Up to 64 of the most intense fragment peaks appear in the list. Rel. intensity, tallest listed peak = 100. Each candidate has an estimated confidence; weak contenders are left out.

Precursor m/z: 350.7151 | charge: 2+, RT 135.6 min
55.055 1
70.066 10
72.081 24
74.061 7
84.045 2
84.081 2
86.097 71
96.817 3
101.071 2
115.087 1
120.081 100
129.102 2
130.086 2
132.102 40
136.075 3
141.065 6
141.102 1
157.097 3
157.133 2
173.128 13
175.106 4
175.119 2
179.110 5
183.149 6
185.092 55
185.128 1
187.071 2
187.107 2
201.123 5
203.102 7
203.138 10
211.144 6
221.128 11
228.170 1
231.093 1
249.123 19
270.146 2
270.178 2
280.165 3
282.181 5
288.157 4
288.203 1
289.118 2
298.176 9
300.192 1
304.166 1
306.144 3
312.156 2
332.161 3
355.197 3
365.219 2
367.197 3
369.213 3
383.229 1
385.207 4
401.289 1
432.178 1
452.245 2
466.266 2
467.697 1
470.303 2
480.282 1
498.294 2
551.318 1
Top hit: TVSPLAL
Confidence in the match: 0.95
Next best: -
Modified residues: none
Molecular formula: C32H57N7O10
Calculated monoisotopic mass: 699.4167 Da
Share of listed intensity explained: 44%
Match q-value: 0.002
Cleavage: one end was not made by the enzyme
Ion assignments: imm P (70.066) | imm V (72.081) | a1 (74.061) | imm L/I (86.097) | y1 (132.102) | a2 (173.128) | y2-H2O (185.128) | b2 (201.123) | y2 (203.138) | b3-H2O (270.146) | internal-SPL-H2O (280.165) | internal-PLA (282.181) | b3 (288.157) | internal-SPL (298.176) | b4-H2O (367.197) | internal-SPLA (369.213) | b4 (385.207) | b5-H2O (480.282) | b5 (498.294) | b6-H2O (551.318)

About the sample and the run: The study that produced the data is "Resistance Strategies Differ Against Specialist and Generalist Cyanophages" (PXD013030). Recorded for this sample: organism: Synechococcus; treatment: cyanophage infection. Enzyme: trypsin. The measurements used Q Exactive as the mass spectrometer and HCD for fragmentation.